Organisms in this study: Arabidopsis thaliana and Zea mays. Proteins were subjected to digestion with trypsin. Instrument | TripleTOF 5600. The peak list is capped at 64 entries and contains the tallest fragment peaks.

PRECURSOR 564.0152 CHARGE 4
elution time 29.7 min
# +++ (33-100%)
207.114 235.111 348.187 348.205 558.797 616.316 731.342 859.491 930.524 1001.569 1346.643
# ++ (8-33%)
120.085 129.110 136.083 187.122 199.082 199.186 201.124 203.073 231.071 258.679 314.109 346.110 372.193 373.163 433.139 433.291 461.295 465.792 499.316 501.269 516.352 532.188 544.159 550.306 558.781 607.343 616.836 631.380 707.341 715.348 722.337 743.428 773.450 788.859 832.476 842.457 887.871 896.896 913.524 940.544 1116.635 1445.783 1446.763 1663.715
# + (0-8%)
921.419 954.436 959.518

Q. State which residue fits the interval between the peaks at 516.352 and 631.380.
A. The two peaks differ by 115.028; this matches aspartate (D), residue mass 115.027.

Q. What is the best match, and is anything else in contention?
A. SFLIESDDDDDAAVEDGKRR, probability 0.99

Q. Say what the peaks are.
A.
  516.352 y4+
  258.679 y4++
  631.380 y5+
  859.491 y7+
  930.524 y8+
  1001.569 y9+
  558.797 y10++
  616.316 y11++
  1346.643 y12+
  731.342 y13++
  788.859 y14++
  1663.715 y15+
  896.896 y16++
  235.111 b2+
  348.187 b3+
  461.295 b4+
  499.316 y4-NH3+
  372.193 y6-NH3++
  842.457 y7-NH3+
  913.524 y8-NH3+
  722.337 y13-H2O++
  887.871 y16-H2O++
  207.114 a2+
  433.291 a4+
  203.073 SD internal
  120.085 Imm-F

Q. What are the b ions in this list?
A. b2, b3 and b4.